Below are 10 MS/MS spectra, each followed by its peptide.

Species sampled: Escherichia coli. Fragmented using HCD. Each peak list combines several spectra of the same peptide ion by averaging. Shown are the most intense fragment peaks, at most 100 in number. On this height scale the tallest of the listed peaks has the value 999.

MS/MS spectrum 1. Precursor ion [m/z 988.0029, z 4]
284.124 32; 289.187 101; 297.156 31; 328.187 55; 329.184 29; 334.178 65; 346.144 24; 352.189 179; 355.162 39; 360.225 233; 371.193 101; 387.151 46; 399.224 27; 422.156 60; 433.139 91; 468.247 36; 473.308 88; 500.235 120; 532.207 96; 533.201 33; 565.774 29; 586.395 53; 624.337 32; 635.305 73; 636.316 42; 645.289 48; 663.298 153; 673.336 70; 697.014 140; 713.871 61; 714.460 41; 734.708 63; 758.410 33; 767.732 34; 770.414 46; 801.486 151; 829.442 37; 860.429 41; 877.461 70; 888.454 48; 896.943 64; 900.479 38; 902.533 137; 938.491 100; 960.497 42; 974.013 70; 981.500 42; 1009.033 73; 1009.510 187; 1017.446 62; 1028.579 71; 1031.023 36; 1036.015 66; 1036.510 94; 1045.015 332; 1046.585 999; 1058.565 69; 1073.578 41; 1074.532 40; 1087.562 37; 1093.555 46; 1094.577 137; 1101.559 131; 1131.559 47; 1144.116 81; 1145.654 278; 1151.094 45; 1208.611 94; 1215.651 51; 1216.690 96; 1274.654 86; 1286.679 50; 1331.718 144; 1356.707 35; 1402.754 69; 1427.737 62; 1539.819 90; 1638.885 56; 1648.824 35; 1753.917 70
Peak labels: 289.19 -> y3; 360.23 -> y4; 473.31 -> y5; 586.40 -> y6; 801.49 -> y8; 902.53 -> y9; 1046.59 -> y11; 1145.65 -> y12; 1216.69 -> y13; 1331.72 -> y14; 1402.75 -> y15; 1648.82 -> y17; 371.19 -> b3; 500.24 -> b4; 663.30 -> b5; 1017.45 -> b9; 896.94 -> b16^2; 1045.02 -> b19^2; 1101.56 -> b20^2; 1151.09 -> b21^2; 1208.61 -> b22^2; 1028.58 -> y11-H2O; 645.29 -> b5-H2O; 1036.02 -> b19-H2O^2; 1036.51 -> b19-NH3^2; 635.31 -> a5; 284.12 -> internal-PDA; 297.16 -> internal-PQA; 328.19 -> internal-IVD; 329.18 -> internal-SQL; 346.14 -> internal-VDM; 355.16 -> internal-PDAA; 387.15 -> internal-QEE; 399.22 -> internal-AIVD; 422.16 -> internal-EEY; 433.14 -> internal-DMAD; 468.25 -> internal-PDAAI; 624.34 -> internal-PQAIVD; 636.32 -> a5 M+1
Interpretation: LQEEYPDAAILVHPESPQAIVDMADAVGSTSQLIAAAK [high]

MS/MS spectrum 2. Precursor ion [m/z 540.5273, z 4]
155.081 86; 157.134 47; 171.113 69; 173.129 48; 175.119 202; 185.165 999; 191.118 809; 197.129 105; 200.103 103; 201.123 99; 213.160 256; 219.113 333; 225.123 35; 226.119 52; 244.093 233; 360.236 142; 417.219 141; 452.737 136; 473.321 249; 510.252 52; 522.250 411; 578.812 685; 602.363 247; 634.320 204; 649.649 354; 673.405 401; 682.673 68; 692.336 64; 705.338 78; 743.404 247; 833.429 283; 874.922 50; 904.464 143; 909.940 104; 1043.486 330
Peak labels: 360.24 -> y3; 473.32 -> y4; 602.36 -> y5; 673.41 -> y6; 833.43 -> y7; 417.22 -> y7^2; 904.46 -> y8; 452.74 -> y8^2; 510.25 -> y9^2; 909.94 -> y17^2; 649.65 -> y19^3; 682.67 -> y20^3; 213.16 -> b2; 185.17 -> a2; 171.11 -> internal-LG; 173.13 -> internal-SL-CO; 200.10 -> internal-GAA; 201.12 -> internal-SL
Interpretation: LVGAAAERGDSLDAC(+57.02)AELGRK [high]

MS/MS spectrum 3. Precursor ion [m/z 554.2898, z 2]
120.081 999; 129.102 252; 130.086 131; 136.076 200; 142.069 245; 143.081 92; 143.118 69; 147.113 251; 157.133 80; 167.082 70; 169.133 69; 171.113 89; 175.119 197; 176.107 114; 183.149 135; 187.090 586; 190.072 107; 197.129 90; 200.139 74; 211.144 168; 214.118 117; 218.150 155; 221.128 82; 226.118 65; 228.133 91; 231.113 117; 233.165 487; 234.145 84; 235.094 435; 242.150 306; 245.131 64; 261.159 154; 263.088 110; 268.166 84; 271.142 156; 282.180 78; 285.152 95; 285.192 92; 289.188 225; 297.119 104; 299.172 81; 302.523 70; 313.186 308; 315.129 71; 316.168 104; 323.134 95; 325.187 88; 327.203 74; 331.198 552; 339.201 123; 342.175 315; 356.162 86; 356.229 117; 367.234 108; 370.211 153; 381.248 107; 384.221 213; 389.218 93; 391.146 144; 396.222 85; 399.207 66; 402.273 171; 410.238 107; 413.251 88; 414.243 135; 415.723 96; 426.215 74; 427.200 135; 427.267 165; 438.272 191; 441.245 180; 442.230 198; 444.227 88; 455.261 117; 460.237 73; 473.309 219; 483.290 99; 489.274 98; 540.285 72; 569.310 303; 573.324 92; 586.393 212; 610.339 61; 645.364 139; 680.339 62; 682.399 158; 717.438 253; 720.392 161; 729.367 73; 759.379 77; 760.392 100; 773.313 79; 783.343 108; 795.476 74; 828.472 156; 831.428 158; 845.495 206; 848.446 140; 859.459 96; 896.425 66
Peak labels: 147.11 -> y1; 218.15 -> y2; 289.19 -> y3; 402.27 -> y4; 473.31 -> y5; 586.39 -> y6; 717.44 -> y7; 845.50 -> y8; 263.09 -> b2; 391.15 -> b3; 129.10 -> y1-H2O; 130.09 -> y1-NH3; 200.14 -> y2-H2O; 828.47 -> y8-NH3; 235.09 -> a2
Interpretation: MMQMLALAAK [high]

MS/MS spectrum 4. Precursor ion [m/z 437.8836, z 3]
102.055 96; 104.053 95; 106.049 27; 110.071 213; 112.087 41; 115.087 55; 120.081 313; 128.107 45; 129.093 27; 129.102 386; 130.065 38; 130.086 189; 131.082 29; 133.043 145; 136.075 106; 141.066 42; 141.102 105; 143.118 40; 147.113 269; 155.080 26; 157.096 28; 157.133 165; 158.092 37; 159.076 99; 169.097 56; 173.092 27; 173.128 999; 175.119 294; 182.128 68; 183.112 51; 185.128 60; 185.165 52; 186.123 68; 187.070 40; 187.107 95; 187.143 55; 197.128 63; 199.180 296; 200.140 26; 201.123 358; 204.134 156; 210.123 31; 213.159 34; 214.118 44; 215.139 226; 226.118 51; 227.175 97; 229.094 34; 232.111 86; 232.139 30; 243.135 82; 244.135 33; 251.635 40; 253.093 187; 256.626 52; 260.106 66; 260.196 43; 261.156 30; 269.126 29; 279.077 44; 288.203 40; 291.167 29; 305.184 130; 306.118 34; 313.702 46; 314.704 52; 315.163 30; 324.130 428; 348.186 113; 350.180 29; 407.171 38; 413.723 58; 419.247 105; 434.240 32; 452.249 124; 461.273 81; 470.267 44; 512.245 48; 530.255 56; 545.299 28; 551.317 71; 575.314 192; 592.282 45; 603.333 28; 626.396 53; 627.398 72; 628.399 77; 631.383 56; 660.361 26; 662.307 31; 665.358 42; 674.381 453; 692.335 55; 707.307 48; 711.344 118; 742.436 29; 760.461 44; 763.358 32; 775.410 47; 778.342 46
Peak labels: 147.11 -> y1; 204.13 -> y2; 305.18 -> y3; 452.25 -> y4; 551.32 -> y5; 711.34 -> y6; 201.12 -> b2; 315.16 -> b3; 530.26 -> b5; 129.10 -> y1-H2O; 130.09 -> y1-NH3; 186.12 -> y2-H2O; 187.11 -> y2-NH3; 434.24 -> y4-H2O; 183.11 -> b2-H2O; 512.25 -> b5-H2O; 173.13 -> a2; 348.19 -> internal-VFT; 407.17 -> internal-C(+57.02)VF; 120.08 -> imm F; 133.04 -> imm C(cam)
Interpretation: LSNNTAC(+57.02)VFTGK [high]

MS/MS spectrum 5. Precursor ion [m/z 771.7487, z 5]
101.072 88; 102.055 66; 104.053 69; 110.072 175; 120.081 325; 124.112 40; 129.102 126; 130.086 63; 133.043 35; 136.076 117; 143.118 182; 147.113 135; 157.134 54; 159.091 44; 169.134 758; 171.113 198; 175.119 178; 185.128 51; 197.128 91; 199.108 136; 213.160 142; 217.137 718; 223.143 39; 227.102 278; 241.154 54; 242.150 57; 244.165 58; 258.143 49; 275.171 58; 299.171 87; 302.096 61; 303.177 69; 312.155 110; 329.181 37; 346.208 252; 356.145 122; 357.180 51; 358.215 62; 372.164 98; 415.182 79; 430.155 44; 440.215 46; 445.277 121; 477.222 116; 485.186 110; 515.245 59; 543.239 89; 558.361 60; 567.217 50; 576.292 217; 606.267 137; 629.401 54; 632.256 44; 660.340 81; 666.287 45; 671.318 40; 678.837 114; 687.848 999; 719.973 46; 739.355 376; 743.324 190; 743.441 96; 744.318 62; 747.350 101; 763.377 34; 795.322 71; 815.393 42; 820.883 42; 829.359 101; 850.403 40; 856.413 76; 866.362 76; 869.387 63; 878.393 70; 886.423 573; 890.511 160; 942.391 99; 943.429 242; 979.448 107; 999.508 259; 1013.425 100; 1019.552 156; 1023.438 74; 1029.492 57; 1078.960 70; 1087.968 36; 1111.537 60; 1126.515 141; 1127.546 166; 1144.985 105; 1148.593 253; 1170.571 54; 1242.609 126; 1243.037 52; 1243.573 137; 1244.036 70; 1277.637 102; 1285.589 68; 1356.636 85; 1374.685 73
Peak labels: 175.12 -> y1; 477.22 -> y4; 606.27 -> y5; 743.32 -> y6; 372.16 -> y6^2; 856.41 -> y7; 943.43 -> y8; 1170.57 -> y10; 1285.59 -> y11; 1356.64 -> y12; 747.35 -> y13^2; 820.88 -> y14^2; 1023.44 -> y17^2; 1144.99 -> y19^2; 1243.04 -> y21^2; 358.22 -> b3; 869.39 -> y15-NH3^2; 1078.96 -> y18-NH3^2; 217.14 -> a2; 312.16 -> internal-PVD; 357.18 -> internal-LAN(+0.98)G; 440.22 -> internal-PVDQ; 101.07 -> imm Q; 102.06 -> imm E; 104.05 -> imm M; 110.07 -> imm H; 120.08 -> imm F; 133.04 -> imm C(cam); 744.32 -> y6 M+1
Interpretation: LMLAN(+0.98)GQHEVEFPVDQC(+57.02)MNFHADNLSLHENGMR [fairly high]

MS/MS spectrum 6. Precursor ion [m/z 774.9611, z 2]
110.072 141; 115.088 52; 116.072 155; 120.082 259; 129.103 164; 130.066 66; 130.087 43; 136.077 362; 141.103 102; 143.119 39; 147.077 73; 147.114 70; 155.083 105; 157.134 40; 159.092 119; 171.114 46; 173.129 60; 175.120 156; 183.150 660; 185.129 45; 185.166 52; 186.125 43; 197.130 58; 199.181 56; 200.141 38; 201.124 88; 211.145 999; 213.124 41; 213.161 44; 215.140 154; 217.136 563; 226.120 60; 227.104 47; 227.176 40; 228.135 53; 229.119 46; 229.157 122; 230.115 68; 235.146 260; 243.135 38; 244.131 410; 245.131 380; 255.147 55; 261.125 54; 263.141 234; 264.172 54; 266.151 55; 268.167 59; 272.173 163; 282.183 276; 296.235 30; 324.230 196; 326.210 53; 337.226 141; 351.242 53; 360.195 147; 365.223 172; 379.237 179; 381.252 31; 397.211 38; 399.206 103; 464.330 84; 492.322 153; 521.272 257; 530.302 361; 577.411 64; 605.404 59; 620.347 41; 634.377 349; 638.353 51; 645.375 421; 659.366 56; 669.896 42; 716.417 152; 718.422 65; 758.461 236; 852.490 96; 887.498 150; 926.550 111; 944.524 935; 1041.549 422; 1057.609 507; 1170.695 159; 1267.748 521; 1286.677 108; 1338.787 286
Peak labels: 175.12 -> y1; 272.17 -> y2; 645.38 -> y5; 758.46 -> y6; 887.50 -> y7; 944.52 -> y8; 1057.61 -> y9; 1170.70 -> y10; 1267.75 -> y11; 634.38 -> y11^2; 1338.79 -> y12; 669.90 -> y12^2; 718.42 -> y13^2; 211.15 -> b2; 282.18 -> b3; 379.24 -> b4; 492.32 -> b5; 605.40 -> b6; 255.15 -> y2-NH3; 264.17 -> b3-H2O; 183.15 -> a2; 351.24 -> a4; 464.33 -> a5; 577.41 -> a6; 143.12 -> internal-IG-CO; 171.11 -> internal-IG; 199.18 -> internal-LI-CO; 215.14 -> internal-EL-CO; 227.18 -> internal-LI; 243.14 -> internal-EL; 261.13 -> internal-PY; 266.15 -> internal-PAP; 324.23 -> internal-PLI; 381.25 -> internal-PLIG; 397.21 -> internal-GELP; 136.08 -> imm Y
Interpretation: LPAPLIGELPYLPR [high]

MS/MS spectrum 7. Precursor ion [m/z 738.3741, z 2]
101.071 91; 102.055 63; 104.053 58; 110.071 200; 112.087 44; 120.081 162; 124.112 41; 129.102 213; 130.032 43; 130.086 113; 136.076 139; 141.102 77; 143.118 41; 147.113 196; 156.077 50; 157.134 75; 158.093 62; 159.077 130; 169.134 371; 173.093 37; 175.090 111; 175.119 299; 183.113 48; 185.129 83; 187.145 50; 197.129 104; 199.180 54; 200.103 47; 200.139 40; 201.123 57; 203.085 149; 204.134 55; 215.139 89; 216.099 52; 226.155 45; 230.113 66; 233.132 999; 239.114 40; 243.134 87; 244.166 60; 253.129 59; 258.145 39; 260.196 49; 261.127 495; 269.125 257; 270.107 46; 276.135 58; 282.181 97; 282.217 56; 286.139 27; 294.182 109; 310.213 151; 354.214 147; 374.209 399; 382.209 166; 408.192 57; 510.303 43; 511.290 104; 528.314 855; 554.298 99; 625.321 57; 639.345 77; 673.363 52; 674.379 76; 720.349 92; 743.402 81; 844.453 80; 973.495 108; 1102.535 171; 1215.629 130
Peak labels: 147.11 -> y1; 260.20 -> y2; 528.31 -> y5; 743.40 -> y7; 844.45 -> y8; 973.50 -> y9; 1215.63 -> y11; 261.13 -> b2; 374.21 -> b3; 129.10 -> y1-H2O; 130.09 -> y1-NH3; 511.29 -> y5-NH3; 639.35 -> y6-NH3; 197.13 -> b2-CH4SO; 310.21 -> b3-CH4SO; 233.13 -> a2; 215.14 -> internal-IE-CO; 216.10 -> internal-SQ; 243.13 -> internal-IE; 269.13 -> internal-PGN; 382.21 -> internal-PGNI; 101.07 -> imm Q; 102.06 -> imm E; 104.05 -> imm M
Interpretation: M(+15.99)LIEETSQPGNIK [high]

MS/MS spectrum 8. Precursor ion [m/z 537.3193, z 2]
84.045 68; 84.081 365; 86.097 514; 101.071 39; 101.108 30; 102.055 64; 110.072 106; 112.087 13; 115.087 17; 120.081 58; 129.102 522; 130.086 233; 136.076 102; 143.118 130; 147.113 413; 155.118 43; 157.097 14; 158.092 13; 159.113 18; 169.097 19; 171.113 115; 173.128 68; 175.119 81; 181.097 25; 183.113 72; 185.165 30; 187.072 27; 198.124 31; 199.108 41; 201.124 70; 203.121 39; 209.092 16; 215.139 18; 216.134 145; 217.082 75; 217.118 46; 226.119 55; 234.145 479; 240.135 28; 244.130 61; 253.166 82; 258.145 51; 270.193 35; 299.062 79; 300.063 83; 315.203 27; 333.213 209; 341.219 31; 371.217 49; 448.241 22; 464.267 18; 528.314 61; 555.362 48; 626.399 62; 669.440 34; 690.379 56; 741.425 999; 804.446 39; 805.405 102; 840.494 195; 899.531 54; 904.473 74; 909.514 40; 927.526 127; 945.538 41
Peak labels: 147.11 -> y1; 234.15 -> y2; 333.21 -> y3; 448.24 -> y4; 804.45 -> y8; 270.19 -> b2; 555.36 -> b5; 626.40 -> b6; 741.43 -> b7; 371.22 -> b7^2; 840.49 -> b8; 927.53 -> b9; 464.27 -> b9^2; 129.10 -> y1-H2O; 130.09 -> y1-NH3; 216.13 -> y2-H2O; 217.12 -> y2-NH3; 315.20 -> y3-H2O; 253.17 -> b2-NH3; 909.51 -> b9-H2O; 899.53 -> a9; 528.31 -> precursor-H2O^2; 143.12 -> internal-VA-CO; 171.11 -> internal-VA; 187.07 -> internal-AD; 240.14 -> internal-SVA-H2O; 258.15 -> internal-SVA; 84.08 -> imm K-NH3; 86.10 -> imm L/I; 101.11 -> imm K; 112.09 -> imm R-NH3
Interpretation: LRVSVADVSK [high]

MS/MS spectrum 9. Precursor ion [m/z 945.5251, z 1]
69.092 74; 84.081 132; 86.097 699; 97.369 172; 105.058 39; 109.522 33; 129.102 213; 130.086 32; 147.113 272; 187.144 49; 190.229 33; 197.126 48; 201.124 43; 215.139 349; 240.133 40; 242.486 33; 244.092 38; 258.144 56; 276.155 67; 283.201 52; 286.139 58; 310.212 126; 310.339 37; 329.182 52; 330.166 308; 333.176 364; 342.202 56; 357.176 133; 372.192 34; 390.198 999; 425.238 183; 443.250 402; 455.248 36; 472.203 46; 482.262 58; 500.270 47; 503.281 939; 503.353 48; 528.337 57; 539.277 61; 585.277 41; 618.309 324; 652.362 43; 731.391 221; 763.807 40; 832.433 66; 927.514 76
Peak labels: 147.11 -> y1; 276.16 -> y2; 333.18 -> y3; 390.20 -> y4; 503.28 -> y5; 618.31 -> y6; 731.39 -> y7; 832.43 -> y8; 215.14 -> b2; 443.25 -> b4; 129.10 -> y1-H2O; 258.14 -> y2-H2O; 372.19 -> y4-H2O; 425.24 -> b4-H2O; 652.36 -> b7-H2O; 187.14 -> a2; 927.51 -> precursor-H2O; 244.09 -> internal-GGE; 286.14 -> internal-DLG; 330.17 -> internal-TLD; 342.20 -> internal-LDL; 357.18 -> internal-LGGE; 84.08 -> imm K-NH3; 86.10 -> imm L/I
Interpretation: LTLDLGGEK [high]

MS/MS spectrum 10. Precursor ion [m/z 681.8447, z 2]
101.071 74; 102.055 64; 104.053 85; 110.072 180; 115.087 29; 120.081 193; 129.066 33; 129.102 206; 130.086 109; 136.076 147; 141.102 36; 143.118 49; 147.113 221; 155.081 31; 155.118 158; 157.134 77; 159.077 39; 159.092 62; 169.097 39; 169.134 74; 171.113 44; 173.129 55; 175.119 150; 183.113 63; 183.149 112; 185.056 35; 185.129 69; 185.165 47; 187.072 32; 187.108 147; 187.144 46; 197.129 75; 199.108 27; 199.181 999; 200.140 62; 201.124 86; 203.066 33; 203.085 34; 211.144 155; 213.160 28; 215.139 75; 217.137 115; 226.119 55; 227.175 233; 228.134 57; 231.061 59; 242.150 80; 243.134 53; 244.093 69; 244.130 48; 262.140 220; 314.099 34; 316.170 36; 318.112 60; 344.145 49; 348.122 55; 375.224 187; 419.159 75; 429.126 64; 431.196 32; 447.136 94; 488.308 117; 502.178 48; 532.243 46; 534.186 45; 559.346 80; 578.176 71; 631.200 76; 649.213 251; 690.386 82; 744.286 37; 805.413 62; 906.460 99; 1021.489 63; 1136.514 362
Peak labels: 147.11 -> y1; 262.14 -> y2; 375.22 -> y3; 488.31 -> y4; 559.35 -> y5; 690.39 -> y6; 805.41 -> y7; 906.46 -> y8; 1021.49 -> y9; 1136.51 -> y10; 227.18 -> b2; 129.10 -> y1-H2O; 130.09 -> y1-NH3; 244.13 -> y2-H2O; 199.18 -> a2; 157.13 -> internal-AI-CO; 185.13 -> internal-AI; 203.07 -> internal-N(+0.98)D-CO; 203.09 -> internal-MA; 231.06 -> internal-N(+0.98)D; 316.17 -> internal-MAI; 318.11 -> internal-DMA; 344.15 -> internal-LN(+0.98)D; 348.12 -> internal-TDM; 419.16 -> internal-TDMA; 431.20 -> internal-DMAI; 447.14 -> internal-N(+0.98)DTD; 104.05 -> imm M
Interpretation: LLN(+0.98)DTDMAIIDK [high]